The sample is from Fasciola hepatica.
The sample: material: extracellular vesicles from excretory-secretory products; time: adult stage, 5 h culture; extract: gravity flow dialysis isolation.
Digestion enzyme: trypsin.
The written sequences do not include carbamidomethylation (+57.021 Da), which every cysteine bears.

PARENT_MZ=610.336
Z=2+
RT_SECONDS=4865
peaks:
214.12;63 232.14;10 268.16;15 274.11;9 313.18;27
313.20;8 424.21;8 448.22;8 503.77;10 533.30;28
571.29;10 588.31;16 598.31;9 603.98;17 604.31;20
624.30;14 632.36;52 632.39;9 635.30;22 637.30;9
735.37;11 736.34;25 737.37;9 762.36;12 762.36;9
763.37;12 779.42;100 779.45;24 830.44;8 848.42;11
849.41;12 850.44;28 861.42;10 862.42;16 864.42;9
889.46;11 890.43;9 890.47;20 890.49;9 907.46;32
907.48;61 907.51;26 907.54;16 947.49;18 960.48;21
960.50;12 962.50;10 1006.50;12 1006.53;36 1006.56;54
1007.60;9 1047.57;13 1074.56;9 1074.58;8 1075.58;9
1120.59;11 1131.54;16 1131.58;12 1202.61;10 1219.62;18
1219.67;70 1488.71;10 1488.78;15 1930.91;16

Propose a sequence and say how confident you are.
  VNVQFVSDAIK (very high)

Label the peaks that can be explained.
779.42 is y7 | 1219.67 is precursor | 214.12 is b2 | 907.48 is y8 | 1006.56 is y9 | 632.36 is y6 | 533.30 is y5 | 313.18 is b3 | 960.48 is b9 | 890.47 is y8-NH3 | 588.31 is b5 | 889.46 is b8 | 1120.59 is y10 | 571.29 is b5-NH3 | 424.21 is b4-NH3